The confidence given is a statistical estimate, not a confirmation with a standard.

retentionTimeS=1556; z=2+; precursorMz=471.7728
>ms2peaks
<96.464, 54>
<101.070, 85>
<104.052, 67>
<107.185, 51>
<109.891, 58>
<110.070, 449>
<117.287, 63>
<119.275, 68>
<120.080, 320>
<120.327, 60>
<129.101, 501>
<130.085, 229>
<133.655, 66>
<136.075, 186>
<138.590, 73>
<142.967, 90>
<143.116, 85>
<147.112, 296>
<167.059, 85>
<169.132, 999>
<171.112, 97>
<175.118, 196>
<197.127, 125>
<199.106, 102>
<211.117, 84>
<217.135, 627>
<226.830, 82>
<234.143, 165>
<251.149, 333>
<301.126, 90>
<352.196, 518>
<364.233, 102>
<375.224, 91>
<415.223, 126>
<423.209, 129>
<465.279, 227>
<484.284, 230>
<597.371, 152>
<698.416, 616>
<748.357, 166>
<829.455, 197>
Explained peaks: imm M 104.052; imm H 110.070; y1-H2O+ 129.101; y1-NH3+ 130.085; y1+ 147.112; a2+ 217.135; y2+ 234.143; internal-TIH 352.196; internal-IHI 364.233; internal-TIHI 465.279; y4+ 484.284; y5+ 597.371; y6+ 698.416; y7+ 829.455
Putative peptide: LMTIHISK
ID confidence: almost certain, 99%
Other contenders: none
Modifications: none; Precursor error: -6.1 ppm; Explained intensity: 52%; Backbone bonds with an ion: 6 of 7; Protein: DNA 3'-5' helicase (Fjoh_3773, A5FDD0); Position in protein: 551-558; Precursor neutral mass: 941.531 Da; Order not shown by the fragments: H5-I6

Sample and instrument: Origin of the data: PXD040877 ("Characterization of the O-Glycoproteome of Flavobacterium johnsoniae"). Species sampled: Flavobacterium johnsoniae UW101. The sample: strain: UW101; material: soluble fraction; extract: SDS-PAGE gel bands, trypsin digest. Cleavage enzyme: trypsin. Spectra were acquired on Orbitrap Fusion Lumos.